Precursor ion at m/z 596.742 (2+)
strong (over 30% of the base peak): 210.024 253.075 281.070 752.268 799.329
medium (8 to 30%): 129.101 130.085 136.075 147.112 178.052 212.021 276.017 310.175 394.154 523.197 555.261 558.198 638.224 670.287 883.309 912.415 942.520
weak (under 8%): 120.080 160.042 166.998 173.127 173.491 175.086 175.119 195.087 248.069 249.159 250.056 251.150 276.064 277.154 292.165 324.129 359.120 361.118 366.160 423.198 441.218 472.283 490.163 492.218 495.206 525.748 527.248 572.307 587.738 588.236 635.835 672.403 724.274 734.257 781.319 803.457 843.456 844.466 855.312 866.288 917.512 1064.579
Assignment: C(pyrocam)HLEDNMYK (75%)
Measured neutral mass: 1191.469 Da
Peak identities:
147.11: y(1)
310.18: y(2)
441.22: y(3)
555.26: y(4)
670.29: y(5)
799.33: y(6)
912.42: y(7)
281.07: b(2)
394.15: b(3)
523.20: b(4)
638.22: b(5)
752.27: b(6)
883.31: b(7)
129.10: y(1)-H2O
130.09: y(1)-NH3
292.17: y(2)-H2O
781.32: y(6)-H2O
734.26: b(6)-H2O
866.29: b(7)-NH3
253.08: a(2)
366.16: a(3)
495.21: a(4)
724.27: a(6)
855.31: a(7)
587.74: prec-H2O²⁺
251.15: int(HL)
359.12: int(EDN)
361.12: int(DNM)
490.16: int(EDNM)
136.08: immonium Y

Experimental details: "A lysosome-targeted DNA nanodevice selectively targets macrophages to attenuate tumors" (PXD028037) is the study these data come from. The material is from Mus musculus. Digested with trypsin. How were the spectra acquired? On Orbitrap Fusion Lumos, using HCD.